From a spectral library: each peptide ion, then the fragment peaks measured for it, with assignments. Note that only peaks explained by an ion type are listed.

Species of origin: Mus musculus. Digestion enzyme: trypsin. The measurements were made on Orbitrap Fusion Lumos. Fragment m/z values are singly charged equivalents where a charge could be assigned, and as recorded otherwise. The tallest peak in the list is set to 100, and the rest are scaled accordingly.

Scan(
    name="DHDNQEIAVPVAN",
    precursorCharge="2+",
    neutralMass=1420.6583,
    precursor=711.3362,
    mass=np.array([133.061,187.071,204.098,268.166,383.193,400.218,426.680,610.222,739.267,824.349,852.350,905.376,906.363,923.385,1022.458]),
    i=np.array([12,10,26,37,14,100,10,15,41,8,40,9,12,81,78]),
    ion=["y1","y2-NH3","y2","internal-AVP","y4-NH3","y4","b7++","b5","b6","a7","b7","b8-H2O","b8-NH3","b8","b9"]
)
How sure: 99%

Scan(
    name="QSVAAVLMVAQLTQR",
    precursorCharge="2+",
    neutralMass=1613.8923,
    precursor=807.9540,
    mass=np.array([175.119,215.139,216.098,297.155,315.167,369.179,439.226,440.214,457.245,798.957,815.475,946.513,1059.598,1158.664,1229.704,1300.732]),
    i=np.array([21,11,9,16,11,19,11,15,17,13,32,63,100,54,47,41]),
    ion=["y1","internal-LT","b2","b3-H2O","b3","b4-NH3","b5-H2O","b5-NH3","b5","prec-H2O++","y7","y8","y9","y10","y11","y12"]
)
How sure: 99%